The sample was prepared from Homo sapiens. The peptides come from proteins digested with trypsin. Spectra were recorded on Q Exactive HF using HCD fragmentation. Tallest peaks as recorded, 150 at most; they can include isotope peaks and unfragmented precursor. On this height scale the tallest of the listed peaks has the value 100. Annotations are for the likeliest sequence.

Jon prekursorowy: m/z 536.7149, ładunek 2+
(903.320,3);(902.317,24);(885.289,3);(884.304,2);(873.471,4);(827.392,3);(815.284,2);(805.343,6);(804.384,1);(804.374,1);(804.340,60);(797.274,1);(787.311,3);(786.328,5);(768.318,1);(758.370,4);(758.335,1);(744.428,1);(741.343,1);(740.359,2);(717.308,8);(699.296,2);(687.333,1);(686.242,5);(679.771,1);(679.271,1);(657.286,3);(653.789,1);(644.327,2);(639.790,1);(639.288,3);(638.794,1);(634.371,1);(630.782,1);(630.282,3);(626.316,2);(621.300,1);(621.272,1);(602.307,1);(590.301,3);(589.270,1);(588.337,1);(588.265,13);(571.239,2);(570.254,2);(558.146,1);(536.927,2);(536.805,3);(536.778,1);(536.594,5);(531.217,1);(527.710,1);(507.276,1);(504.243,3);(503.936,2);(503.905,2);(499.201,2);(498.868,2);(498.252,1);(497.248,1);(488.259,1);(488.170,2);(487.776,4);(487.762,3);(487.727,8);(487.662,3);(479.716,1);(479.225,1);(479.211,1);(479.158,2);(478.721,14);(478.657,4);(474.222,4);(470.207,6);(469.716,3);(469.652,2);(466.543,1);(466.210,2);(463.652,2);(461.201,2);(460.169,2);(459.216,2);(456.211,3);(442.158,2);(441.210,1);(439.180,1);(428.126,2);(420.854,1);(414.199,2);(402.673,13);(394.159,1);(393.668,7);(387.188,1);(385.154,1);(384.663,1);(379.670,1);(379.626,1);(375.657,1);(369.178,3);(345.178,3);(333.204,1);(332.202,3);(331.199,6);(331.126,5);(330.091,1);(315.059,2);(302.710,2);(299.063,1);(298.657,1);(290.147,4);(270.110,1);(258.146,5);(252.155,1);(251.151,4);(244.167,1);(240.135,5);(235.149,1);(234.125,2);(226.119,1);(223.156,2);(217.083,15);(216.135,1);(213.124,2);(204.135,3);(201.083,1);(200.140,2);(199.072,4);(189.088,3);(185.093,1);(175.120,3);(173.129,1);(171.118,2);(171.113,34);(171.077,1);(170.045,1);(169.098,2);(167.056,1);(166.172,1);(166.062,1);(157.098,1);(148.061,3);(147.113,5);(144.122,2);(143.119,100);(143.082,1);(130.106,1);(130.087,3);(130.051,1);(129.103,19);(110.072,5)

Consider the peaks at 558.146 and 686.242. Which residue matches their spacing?
A difference of 128.096 is observed; it matches lysine (K), residue mass 128.095.

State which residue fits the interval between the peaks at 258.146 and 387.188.
The residue mass of glutamate (E) is 129.043, which matches the gap of 129.042.

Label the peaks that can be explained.
y1 148.061 | y2 315.059 | y4 558.146 | y5 686.242 | y6 815.284 | y7 902.317 | b2 171.113 | b3 258.146 | b4 387.188 | b6 644.327 | b7 758.370 | y1-18 130.051 | y2-98 217.083 | y3-98 331.126 | y4-98 460.169 | y5-98 588.265 | y6-98 717.308 | y6-18 797.274 | y7-98 804.340 | y7-18 884.304 | y7-17 885.289 | y7-98^2 402.673 | y8-98^2 459.216 | y8-18^2 499.201 | b3-18 240.135 | b4-18 369.178 | b6-18 626.316 | b7-18 740.359 | b7-17 741.343 | b8-98 827.392 | b8-98^2 414.199 | a2 143.119 | precursor-98^2 487.727 | precursor-18^2 527.710 | internal SEK 345.178 | internal SEKE 474.222 | a2 13C 144.122 | y5-98 13C 589.270 | y7-98 13C 805.343 | y7 13C 903.320

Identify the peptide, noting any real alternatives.
GLSEKENS[Phospho]E
Chance of being right: 0.99